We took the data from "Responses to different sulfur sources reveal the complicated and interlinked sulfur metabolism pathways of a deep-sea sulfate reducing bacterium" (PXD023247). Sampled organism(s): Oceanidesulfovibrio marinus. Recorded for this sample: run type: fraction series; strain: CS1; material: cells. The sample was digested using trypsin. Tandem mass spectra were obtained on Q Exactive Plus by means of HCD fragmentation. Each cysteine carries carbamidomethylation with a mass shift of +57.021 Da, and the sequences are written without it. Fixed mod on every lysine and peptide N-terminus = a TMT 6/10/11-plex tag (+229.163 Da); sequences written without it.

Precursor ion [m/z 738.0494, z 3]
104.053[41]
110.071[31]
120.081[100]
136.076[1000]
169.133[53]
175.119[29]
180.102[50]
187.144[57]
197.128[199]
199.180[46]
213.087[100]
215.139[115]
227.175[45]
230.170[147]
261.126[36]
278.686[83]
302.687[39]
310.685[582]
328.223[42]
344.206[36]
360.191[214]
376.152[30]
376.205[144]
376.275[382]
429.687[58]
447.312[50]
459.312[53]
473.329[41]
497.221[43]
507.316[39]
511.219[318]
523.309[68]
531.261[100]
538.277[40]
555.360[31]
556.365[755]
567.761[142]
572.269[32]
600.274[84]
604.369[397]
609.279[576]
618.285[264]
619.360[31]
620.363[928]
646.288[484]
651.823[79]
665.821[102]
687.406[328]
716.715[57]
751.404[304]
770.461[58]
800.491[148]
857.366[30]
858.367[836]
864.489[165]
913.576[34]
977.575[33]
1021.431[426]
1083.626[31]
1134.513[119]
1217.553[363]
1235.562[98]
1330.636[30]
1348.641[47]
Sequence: GEDDPDYLTIIMPM(+15.99)K [leaning]; GEDDPDYLTIIM(+15.99)PMK [doubtful]
Protein: Beta sliding clamp (DQK91_03980, A0A6P1ZNG6)
Position in protein: 362-376
Species: Oceanidesulfovibrio marinus
Observed mass: 2211.126 Da
Annotation for the first candidate: {"imm. Y": 136.076, "y3": 620.363, "b6": 858.367, "y3-CH4SO": 556.365, "y3++": 310.685, "b4": 646.288, "b7": 1021.431, "y1": 376.275, "b9-H2O": 1217.553, "y4-CH4SO": 687.406, "y4": 751.404, "internal LT-H2O": 197.128, "y5": 864.489, "y5-CH4SO": 800.491, "cleaved tag": 230.170, "y4++": 376.205, "b8": 1134.513, "internal LT": 215.139, "internal DP": 213.087, "b3": 531.261, "b9": 1235.562, "y3-CH4SO++": 278.686, "y2": 523.309, "p-CH4SO+++": 716.715, "internal LT-CO": 187.144, "y2-CH4SO": 459.312, "b10": 1348.641, "internal II-CO": 199.180, "internal II": 227.175, "internal LTI": 328.223, "imm. M": 104.053, "y4-CH4SO++": 344.206, "y6-CH4SO": 913.576, "y6": 977.575, "b10-H2O": 1330.636, "internal PDY": 376.152}